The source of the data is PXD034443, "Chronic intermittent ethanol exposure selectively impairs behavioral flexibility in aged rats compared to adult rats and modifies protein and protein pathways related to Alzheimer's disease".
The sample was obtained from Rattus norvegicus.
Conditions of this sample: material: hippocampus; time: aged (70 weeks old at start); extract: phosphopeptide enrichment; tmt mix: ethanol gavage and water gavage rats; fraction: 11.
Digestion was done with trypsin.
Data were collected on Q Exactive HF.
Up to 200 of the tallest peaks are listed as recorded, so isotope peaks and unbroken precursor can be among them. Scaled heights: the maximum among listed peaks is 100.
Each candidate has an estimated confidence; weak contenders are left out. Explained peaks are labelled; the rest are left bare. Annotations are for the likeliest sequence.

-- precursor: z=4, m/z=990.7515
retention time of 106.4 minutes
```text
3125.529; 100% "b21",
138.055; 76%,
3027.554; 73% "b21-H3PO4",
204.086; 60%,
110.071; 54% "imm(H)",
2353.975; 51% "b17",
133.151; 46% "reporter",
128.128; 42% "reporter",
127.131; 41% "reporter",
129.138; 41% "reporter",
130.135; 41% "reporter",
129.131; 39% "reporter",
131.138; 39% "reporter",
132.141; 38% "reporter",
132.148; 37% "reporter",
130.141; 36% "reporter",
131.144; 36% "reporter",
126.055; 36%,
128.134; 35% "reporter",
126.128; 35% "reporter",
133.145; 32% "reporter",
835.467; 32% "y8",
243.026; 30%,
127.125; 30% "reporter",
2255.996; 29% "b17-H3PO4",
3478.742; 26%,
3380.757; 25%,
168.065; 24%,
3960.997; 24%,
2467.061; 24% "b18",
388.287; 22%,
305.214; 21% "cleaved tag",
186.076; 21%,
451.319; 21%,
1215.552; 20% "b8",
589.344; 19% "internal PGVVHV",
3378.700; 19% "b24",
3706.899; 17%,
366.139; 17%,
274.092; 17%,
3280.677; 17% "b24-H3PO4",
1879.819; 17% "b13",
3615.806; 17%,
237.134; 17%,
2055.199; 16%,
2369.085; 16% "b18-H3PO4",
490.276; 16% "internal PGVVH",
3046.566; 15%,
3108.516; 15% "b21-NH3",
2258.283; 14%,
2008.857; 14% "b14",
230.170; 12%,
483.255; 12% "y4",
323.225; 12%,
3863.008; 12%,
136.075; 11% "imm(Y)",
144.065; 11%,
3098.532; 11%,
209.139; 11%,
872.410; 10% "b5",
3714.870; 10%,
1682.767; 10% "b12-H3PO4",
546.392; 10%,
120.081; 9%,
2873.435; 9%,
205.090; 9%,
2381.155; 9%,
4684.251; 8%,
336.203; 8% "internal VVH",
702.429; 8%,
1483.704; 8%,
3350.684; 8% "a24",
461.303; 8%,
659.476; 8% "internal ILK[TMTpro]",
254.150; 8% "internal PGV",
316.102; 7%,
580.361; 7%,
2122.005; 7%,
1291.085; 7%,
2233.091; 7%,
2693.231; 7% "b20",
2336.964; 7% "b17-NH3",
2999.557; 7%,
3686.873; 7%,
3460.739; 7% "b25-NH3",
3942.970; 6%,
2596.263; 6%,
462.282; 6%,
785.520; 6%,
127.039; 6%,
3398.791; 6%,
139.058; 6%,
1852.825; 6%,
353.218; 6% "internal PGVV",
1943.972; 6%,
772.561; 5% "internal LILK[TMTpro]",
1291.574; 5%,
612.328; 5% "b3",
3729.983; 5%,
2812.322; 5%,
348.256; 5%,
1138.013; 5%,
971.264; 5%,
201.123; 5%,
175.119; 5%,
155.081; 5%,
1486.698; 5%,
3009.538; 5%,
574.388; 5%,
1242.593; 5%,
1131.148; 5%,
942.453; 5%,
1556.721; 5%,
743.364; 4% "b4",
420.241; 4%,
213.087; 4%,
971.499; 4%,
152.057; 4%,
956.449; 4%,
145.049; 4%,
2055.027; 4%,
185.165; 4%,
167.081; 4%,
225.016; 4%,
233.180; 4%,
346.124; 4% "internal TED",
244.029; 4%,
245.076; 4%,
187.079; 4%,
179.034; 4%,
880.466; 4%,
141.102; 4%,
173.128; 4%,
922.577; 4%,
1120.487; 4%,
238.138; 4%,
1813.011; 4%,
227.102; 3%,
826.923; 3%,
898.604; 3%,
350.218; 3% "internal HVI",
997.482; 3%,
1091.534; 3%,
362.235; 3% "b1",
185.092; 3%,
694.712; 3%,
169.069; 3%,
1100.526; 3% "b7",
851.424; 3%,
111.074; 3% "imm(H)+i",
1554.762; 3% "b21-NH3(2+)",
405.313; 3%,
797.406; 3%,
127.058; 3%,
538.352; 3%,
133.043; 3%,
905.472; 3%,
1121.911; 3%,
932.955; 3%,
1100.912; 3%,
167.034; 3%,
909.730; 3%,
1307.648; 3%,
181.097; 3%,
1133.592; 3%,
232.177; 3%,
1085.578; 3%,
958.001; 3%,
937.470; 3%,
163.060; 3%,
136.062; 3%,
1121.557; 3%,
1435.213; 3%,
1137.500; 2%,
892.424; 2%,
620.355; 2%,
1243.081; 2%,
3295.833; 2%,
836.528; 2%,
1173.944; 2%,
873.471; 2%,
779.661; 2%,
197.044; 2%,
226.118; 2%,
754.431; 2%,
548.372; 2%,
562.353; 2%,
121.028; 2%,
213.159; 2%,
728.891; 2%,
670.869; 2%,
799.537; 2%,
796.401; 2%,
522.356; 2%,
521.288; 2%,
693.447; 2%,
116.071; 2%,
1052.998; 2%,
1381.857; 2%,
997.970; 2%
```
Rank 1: [TMTpro]-GSYMEVEDNRS[Phospho]QVETEDLILK[TMTpro]PGVVHVID
Posterior probability: 0.95
Other contenders: nothing close
Modifications: a TMTpro tag on the N-terminus, phosphorylation on S11 and a TMTpro tag on K21
Error: -2.9 ppm
Matched intensity: 54%
Backbone bonds with an ion: 14 of 28
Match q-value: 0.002
Organism: Rattus norvegicus
Termini: one end was not made by the enzyme
Order not shown by the fragments: S2-Y3, V6-E7, N9-V13, T15-D17, P22-V24, H26-D29